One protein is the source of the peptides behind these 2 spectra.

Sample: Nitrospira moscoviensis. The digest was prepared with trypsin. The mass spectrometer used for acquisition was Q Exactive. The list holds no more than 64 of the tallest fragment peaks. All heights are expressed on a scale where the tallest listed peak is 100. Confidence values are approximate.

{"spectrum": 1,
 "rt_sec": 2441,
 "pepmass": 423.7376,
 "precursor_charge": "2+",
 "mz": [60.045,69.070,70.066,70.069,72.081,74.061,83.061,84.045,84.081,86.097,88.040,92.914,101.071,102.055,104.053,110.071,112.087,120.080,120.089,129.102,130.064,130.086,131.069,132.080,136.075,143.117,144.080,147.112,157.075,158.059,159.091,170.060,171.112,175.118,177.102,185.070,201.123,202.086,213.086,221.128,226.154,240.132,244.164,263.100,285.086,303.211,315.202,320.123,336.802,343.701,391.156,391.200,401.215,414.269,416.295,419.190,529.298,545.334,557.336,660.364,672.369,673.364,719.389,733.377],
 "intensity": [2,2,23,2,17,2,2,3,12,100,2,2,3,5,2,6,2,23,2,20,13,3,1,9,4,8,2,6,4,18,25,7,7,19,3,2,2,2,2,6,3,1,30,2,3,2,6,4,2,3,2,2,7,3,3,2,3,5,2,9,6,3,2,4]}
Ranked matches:
- LGFDVAPK: 99%
Labelled peaks:
- 70.066: P immonium
- 72.081: V immonium
- 84.081: K-NH3 immonium
- 86.097: L/I immonium
- 88.040: D immonium
- 120.080: F immonium
- 129.102: y1-H2O+
- 130.086: y1-NH3+
- 143.117: a2+
- 147.112: y1+
- 171.112: b2+
- 226.154: y2-H2O+
- 244.164: y2+
- 263.100: int. FD
- 315.202: y3+
- 320.123: int. GFD
- 414.269: y4+
- 419.190: int. GFDV
- 529.298: y5+
- 733.377: y7+

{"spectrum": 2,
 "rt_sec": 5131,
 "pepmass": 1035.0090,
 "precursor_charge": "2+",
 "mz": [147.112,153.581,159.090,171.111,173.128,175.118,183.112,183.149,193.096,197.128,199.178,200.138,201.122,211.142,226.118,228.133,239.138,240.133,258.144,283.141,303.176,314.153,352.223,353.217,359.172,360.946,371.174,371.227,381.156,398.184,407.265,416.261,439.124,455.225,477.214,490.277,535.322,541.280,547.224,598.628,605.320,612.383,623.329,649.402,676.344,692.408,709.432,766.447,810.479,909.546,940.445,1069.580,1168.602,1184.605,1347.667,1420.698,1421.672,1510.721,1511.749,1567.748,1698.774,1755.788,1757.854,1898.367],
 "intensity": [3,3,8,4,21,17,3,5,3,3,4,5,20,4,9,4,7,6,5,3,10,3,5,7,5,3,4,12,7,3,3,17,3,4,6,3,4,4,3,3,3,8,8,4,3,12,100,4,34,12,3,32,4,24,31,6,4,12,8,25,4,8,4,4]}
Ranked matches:
- SLIGMGYYDC(cam)VTPPVIQR: 98%
Labelled peaks:
- 171.111: int. IG
- 173.128: a2+
- 175.118: y1+
- 183.112: b2-H2O+
- 197.128: int. PV
- 201.122: b2+
- 303.176: y2+
- 353.217: b4-H2O+
- 359.172: int. IGMG
- 371.227: b4+
- 407.265: int. PPVI
- 416.261: y3+
- 439.124: int. YDC(cam)
- 535.322: int. PPVIQ
- 541.280: b6-H2O+
- 612.383: y5+
- 692.408: y6-NH3+
- 709.432: y6+
- 810.479: y7+
- 909.546: y8+
- 1069.580: y9+
- 1184.605: y10+
- 1347.667: y11+
- 1510.721: y12+
- 1567.748: y13+

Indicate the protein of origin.
Glycine dehydrogenase (decarboxylating) (gcvP, A0A0K2G6R6).

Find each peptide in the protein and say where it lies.
SLIGMGYYDCVTPPVIQR (82-99), LGFDVAPK (380-387).

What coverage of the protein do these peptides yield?
That is 26 of 962 residues, so 3%.